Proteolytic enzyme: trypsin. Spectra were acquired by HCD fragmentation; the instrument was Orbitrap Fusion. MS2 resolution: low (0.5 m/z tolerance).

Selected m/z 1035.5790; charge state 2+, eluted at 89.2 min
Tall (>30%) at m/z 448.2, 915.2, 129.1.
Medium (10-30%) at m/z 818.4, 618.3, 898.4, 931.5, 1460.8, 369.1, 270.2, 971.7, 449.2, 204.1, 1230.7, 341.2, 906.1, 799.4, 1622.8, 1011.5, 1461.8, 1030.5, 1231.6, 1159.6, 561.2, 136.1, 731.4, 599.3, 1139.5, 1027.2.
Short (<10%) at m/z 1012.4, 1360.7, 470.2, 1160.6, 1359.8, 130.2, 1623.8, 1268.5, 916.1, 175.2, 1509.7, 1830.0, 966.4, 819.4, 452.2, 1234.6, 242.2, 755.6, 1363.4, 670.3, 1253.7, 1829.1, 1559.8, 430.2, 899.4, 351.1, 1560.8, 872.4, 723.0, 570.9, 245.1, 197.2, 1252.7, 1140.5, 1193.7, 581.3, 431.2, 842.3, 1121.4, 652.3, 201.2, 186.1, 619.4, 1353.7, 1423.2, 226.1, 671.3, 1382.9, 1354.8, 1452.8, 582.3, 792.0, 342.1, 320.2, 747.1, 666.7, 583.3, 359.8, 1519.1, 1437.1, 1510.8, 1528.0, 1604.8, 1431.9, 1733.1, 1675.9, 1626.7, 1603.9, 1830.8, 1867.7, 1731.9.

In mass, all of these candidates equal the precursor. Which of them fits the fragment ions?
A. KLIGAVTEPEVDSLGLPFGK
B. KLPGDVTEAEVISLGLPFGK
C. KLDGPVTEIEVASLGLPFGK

B - KLPGDVTEAEVISLGLPFGK.

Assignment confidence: 0.99
Identified fragments:
m/z 204.1: y2
m/z 351.1: y3
m/z 448.2: y4
m/z 561.2: y5
m/z 618.3: y6
m/z 731.4: y7
m/z 818.4: y8
m/z 931.5: y9
m/z 1030.5: y10
m/z 1159.6: y11
m/z 1230.7: y12
m/z 1359.8: y13
m/z 1460.8: y14
m/z 1559.8: y15
m/z 1731.9: y17
m/z 915.2: y18++
m/z 971.7: y19++
m/z 242.2: b2
m/z 1139.5: b11
m/z 1252.7: b12
m/z 670.3: b13++
m/z 1452.8: b14
m/z 1509.7: b15
m/z 1622.8: b16
m/z 129.1: y1-H2O
m/z 186.1: y2-H2O
m/z 430.2: y4-H2O
m/z 906.1: y18-H2O++
m/z 1234.6: b12-H2O
m/z 1604.8: b16-H2O
m/z 449.2: y4 M+1
m/z 619.4: y6 M+1
m/z 819.4: y8 M+1
m/z 1140.5: b11 M+1
m/z 1160.6: y11 M+1
m/z 1231.6: y12 M+1
m/z 1360.7: y13 M+1
m/z 1461.8: y14 M+1
m/z 1510.8: b15 M+1
m/z 1560.8: y15 M+1
m/z 1623.8: b16 M+1